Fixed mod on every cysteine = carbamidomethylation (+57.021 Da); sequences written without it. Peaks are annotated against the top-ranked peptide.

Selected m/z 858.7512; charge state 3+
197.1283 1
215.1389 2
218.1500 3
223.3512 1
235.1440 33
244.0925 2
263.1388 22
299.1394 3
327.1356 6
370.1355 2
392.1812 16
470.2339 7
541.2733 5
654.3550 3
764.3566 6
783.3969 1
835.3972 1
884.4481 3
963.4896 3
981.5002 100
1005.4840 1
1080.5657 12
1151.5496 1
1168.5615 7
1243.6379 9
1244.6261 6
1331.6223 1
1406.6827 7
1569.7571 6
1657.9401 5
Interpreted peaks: {"218.1500": "y2 +AK", "470.2339": "y4 +HD", "541.2733": "y5 +A", "654.3550": "y6 +L", "783.3969": "y7 +E", "884.4481": "y8 +T", "981.5002": "y9 +P", "1080.5657": "y10 +V", "1243.6379": "y11 +Y", "1406.6827": "y12 +Y", "1569.7571": "y13 +Y", "263.1388": "b2 +YV", "392.1812": "b3 +E", "1005.4840": "b9", "1168.5615": "b10 +Y", "1331.6223": "b11 +Y", "963.4896": "y9-H2O", "235.1440": "a2", "197.1283": "VP internal", "244.0925": "NE internal", "299.1394": "YY-CO internal", "327.1356": "YY internal"}
ID: YVEINEGSLYYYVPTELAHDAK 99%
Precursor mass error: -0.3 ppm; Bonds covered: 13 of 21; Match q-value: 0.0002; Source protein: Putative membrane alanyl aminopeptidase (NVIE_018390, A0A060HHL3); Organism: Nitrososphaera viennensis; Observed mass: 2573.232 Da; Order not shown by the fragments: Y1-V2, I4-L9, H19-D20, A21-K22

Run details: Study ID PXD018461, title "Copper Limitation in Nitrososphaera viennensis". The sample is from Nitrososphaera viennensis EN76. The sample: strain: EN76; material: cells; treatment: copper limitation (TETA chelator); time: 13 days; extract: TRIzol protein extract. Proteins were proteolysed with trypsin. Acquired on Q Exactive Plus. These are deconvoluted peaks, so an ion of higher charge, the precursor included, can appear at its 1+ m/z.